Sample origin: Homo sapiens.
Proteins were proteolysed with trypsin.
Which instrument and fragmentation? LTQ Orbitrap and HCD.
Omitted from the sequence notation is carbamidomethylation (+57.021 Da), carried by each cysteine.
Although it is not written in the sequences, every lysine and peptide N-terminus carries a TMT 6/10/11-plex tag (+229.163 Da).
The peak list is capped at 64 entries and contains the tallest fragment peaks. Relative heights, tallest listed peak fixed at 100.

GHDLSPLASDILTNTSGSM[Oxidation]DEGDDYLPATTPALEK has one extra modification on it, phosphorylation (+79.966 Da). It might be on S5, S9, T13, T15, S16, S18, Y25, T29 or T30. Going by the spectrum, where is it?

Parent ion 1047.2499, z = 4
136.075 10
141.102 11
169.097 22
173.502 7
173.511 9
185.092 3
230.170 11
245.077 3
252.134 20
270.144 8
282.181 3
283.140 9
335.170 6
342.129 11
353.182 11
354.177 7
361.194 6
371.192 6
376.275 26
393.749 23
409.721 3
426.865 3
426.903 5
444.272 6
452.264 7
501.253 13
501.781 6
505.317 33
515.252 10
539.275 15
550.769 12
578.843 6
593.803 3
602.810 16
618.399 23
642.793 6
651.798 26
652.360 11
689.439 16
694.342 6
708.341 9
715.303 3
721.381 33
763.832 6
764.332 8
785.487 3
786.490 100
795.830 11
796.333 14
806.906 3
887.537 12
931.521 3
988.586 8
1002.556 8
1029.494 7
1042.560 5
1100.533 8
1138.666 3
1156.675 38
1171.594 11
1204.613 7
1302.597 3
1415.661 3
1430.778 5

Supporting ion data: b7²⁺ at 515.252, b8²⁺ at 550.769 and b8 at 1100.533. Fit: S5, not S9. The modification must be on S5, not on T13, to fit b7²⁺ at 515.252, b8²⁺ at 550.769 and b10²⁺ at 651.798. The fragment evidence, b7²⁺ at 515.252, b8²⁺ at 550.769 and b10²⁺ at 651.798, agrees with S5 but not with T15. Site: S5. Peptide: GHDLS[Phospho]PLASDILTNTSGSM[Oxidation]DEGDDYLPATTPALEK.

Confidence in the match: 99%
Ions assigned: 136.075 [Y immonium], 141.102 [PA-CO internal], 169.097 [PA internal], 230.170 [tag ion], 245.077 [DE internal], 270.144 [b3²⁺], 282.181 [PLA internal], 361.194 [b5-H3PO4²⁺], 371.192 [PATT internal], 376.275 [y1], 393.749 [y5²⁺], 409.721 [b6-H3PO4²⁺], 444.272 [y6²⁺], 501.781 [b8-H3PO4²⁺], 505.317 [y2], 515.252 [b7²⁺], 539.275 [b3], 550.769 [b8²⁺], 578.843 [y9²⁺], 602.810 [b10-H3PO4²⁺], 618.399 [y3], 642.793 [b10-H2O²⁺], 651.798 [b10²⁺], 652.360 [b4], 689.439 [y4], 708.341 [b11²⁺], 721.381 [b5-H3PO4], 786.490 [y5], 887.537 [y6], 931.521 [b7-H3PO4], 988.586 [y7], 1002.556 [b8-H3PO4], 1029.494 [b7], 1100.533 [b8], 1138.666 [y9-H2O], 1156.675 [y9], 1204.613 [b10-H3PO4], 1302.597 [b10], 1415.661 [b11], 1430.778 [b12-H3PO4]